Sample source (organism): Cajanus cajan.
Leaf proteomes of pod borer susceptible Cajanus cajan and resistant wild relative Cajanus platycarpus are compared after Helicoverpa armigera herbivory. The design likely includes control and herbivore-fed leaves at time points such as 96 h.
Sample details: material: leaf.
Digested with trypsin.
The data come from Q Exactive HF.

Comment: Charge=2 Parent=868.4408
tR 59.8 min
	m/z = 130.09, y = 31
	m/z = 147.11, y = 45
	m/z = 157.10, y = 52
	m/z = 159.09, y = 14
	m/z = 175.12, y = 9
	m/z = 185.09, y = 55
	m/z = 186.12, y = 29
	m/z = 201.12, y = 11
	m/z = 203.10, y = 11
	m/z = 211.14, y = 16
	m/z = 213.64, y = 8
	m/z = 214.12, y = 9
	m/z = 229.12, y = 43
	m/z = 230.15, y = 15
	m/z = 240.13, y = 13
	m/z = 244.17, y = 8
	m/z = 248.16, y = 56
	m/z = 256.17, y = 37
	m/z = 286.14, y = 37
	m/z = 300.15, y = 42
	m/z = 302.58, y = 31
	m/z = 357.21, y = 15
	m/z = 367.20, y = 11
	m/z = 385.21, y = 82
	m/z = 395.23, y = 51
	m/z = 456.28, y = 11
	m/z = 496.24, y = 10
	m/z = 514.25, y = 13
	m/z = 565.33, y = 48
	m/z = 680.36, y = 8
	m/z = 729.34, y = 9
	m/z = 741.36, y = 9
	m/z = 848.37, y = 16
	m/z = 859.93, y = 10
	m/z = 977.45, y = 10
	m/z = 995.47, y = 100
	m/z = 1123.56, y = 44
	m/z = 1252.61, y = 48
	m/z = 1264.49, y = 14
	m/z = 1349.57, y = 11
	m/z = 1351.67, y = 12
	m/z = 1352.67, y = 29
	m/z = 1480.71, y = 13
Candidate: VGVEVEKGEEDGLFTK
Certainty: 99%
Formula: C76H122N18O28; Monoisotopic mass: 1734.8676 Da; Precursor error: -0.3 ppm; Intensity explained: 70%; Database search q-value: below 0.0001
Ions assigned: y1-NH3 = 130.09, y1 = 147.11, b2 = 157.10, int. KG = 186.12, int. VE-CO = 201.12, int. VE = 229.12, y2-H2O = 230.15, y2 = 248.16, b3 = 256.17, int. GVE = 286.14, a4 = 357.21, b4-H2O = 367.20, b4 = 385.21, y3 = 395.23, y5 = 565.33, y6 = 680.36, prec-NH3 2+ = 859.93, y9-H2O = 977.45, y9 = 995.47, y10 = 1123.56, y11 = 1252.61, y12 = 1351.67, y13 = 1480.71